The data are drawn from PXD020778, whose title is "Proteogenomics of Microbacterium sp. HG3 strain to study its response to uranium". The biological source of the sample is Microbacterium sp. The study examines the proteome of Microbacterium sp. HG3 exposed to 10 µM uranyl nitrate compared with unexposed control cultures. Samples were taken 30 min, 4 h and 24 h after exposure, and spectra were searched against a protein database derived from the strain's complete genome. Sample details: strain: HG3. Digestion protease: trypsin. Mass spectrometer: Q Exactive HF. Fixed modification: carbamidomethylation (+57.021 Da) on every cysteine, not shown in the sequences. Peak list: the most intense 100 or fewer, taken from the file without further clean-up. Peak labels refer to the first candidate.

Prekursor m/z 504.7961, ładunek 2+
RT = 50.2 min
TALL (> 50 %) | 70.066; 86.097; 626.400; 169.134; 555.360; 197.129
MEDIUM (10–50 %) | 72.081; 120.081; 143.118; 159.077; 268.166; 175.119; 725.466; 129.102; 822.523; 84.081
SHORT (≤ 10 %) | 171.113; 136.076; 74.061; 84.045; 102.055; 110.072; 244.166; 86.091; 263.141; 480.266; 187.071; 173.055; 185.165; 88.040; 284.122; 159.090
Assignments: 70.07 imm(P), 86.10 imm(L/I), 626.40 y6, 169.13 internal-PV-CO, 555.36 y5, 197.13 internal-PV, 72.08 imm(V), 143.12 internal-VA-CO, 159.08 a2, 268.17 internal-APV, 175.12 y1, 725.47 y7, 822.52 y8, 171.11 internal-VA, 187.07 b2, 88.04 a1, 284.12 b3
Candidate sequences:
1) DAPVAPLGIR - 99%
PTMs: none
Theoretical neutral mass: 1007.5764 Da
Mass error: +1.3 ppm
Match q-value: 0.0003
Residues the ladder does not order: D1-A2, P6-I9